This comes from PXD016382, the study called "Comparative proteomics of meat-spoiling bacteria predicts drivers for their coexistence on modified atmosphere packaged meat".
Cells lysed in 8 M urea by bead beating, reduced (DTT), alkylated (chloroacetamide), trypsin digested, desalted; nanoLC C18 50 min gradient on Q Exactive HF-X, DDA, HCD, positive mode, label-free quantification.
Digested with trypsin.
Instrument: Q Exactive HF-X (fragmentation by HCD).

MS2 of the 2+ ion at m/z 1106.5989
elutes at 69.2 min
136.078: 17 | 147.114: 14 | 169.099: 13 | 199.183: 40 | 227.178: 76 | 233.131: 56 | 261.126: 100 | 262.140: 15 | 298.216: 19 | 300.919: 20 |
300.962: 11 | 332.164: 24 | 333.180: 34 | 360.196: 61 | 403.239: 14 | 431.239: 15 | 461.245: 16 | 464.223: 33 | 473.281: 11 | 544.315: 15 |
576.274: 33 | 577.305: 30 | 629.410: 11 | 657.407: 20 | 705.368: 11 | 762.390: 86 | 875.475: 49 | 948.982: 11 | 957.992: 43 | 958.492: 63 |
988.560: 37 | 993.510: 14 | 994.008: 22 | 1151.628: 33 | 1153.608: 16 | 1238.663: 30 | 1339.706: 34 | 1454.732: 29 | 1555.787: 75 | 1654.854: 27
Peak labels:
147.114 y1
262.140 y2
333.180 y3
464.223 y4
577.305 y5
705.368 y6
762.390 y7
875.475 y8
988.560 y9
1151.628 y10
1238.663 y11
1339.706 y12
1454.732 y13
1555.787 y14
1654.854 y15
957.992 y17^2
993.510 y18^2
227.178 b2
298.216 b3
657.407 b6
948.982 y17-H2O^2
199.183 a2
629.410 a6
169.099 int AP
233.131 int PY-CO
261.126 int PY
332.164 int APY
360.196 int PYV
461.245 int PYVT
576.274 int PYVTD
136.078 imm. Y
958.492 y17^2 13C
994.008 y18^2 13C
Leading candidate: LLAPYVTDTSYLLGQLMADK
Estimated probability: 99%
Mods: none; Elemental formula: C101H162N22O31S; Share of listed intensity explained: 92%; Cleavages seen: 17 of 19; Neutral mass: 2211.183 Da